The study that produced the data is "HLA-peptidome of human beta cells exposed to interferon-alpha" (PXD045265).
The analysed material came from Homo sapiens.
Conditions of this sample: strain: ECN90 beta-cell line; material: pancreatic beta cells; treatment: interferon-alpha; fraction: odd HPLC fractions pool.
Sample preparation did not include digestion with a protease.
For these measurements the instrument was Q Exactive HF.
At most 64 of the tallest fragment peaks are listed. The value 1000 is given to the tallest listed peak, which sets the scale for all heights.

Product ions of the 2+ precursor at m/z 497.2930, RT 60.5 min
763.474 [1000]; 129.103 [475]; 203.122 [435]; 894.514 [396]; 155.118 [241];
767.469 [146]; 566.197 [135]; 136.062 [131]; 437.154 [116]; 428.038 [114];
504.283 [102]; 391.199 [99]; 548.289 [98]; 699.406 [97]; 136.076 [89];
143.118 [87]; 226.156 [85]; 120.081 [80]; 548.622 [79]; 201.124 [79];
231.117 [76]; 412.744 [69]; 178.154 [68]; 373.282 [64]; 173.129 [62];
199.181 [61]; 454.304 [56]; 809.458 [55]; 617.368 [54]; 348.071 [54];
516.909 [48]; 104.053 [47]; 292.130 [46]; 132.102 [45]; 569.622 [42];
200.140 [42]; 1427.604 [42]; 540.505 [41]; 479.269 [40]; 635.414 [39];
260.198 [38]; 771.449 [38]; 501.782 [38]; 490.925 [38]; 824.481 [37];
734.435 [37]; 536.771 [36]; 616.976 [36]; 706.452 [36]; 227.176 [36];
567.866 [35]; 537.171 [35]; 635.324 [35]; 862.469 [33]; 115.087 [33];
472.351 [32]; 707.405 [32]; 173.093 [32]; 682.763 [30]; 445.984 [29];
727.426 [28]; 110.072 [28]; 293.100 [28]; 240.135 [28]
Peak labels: [(763.474, "y7"), (129.103, "y1-18"), (203.122, "a2"), (894.514, "y8"), (391.199, "int. GAYV"), (136.076, "immonium Y"), (231.117, "b2"), (373.282, "y3"), (104.053, "immonium M"), (292.130, "int. GAY"), (635.414, "y5"), (260.198, "y2"), (706.452, "y6"), (472.351, "y4")]
Candidate: VMGAYVLLK
Confidence: 99%
Close rivals: none in contention
PTMs: none
Molecular formula: C47H80N10O11S
Monoisotopic mass: 992.5729 Da
Precursor error: -1.4 ppm
Share of listed intensity explained: 48%
Precursor neutral mass: 992.571 Da